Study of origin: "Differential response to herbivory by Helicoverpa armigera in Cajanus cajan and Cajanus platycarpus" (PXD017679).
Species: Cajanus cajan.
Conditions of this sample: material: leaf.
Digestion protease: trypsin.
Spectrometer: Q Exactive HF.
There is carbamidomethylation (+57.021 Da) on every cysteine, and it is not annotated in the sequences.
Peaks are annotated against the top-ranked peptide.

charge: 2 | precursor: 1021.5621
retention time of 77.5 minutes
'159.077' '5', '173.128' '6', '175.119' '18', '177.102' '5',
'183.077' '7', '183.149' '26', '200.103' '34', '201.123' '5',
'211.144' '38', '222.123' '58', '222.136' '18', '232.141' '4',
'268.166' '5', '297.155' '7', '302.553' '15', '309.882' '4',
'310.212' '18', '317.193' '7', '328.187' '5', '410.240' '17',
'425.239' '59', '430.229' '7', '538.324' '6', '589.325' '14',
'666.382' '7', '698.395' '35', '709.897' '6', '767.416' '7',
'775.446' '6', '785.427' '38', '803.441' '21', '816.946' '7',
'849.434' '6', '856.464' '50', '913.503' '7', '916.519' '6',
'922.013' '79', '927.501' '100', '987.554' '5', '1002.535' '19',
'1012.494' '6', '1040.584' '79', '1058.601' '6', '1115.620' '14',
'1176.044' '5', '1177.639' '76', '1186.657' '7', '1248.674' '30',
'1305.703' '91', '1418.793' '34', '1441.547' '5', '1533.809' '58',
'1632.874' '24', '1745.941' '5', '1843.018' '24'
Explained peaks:
y1: 175.119
y3: 317.193
y7: 698.395
y8: 785.427
y9: 856.464
y10: 927.501
y11: 1040.584
y12: 1177.639
y12(2+): 589.325
y13: 1248.674
y14: 1305.703
y15: 1418.793
y15(2+): 709.897
y16: 1533.809
y16(2+): 767.416
y17: 1632.874
y17(2+): 816.946
y19: 1843.018
y19(2+): 922.013
b2: 200.103
b3: 297.155
b4: 410.240
b10: 1002.535
b11: 1115.620
b12: 1186.657
y19-NH3(2+): 913.503
b2-NH3: 183.077
internal AS: 159.077
internal PL-CO: 183.149
internal PL: 211.144
internal PLV: 310.212
internal LVD: 328.187
internal PLVD: 425.239
internal PLVDL: 538.324
Proposed sequence: AQPLVDLGAHLAASPNAVAAR (confident)
PTMs: none
Formula: C89H148N28O27
Share of listed intensity explained: 84%
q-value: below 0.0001
Observed mass: 2041.110 Da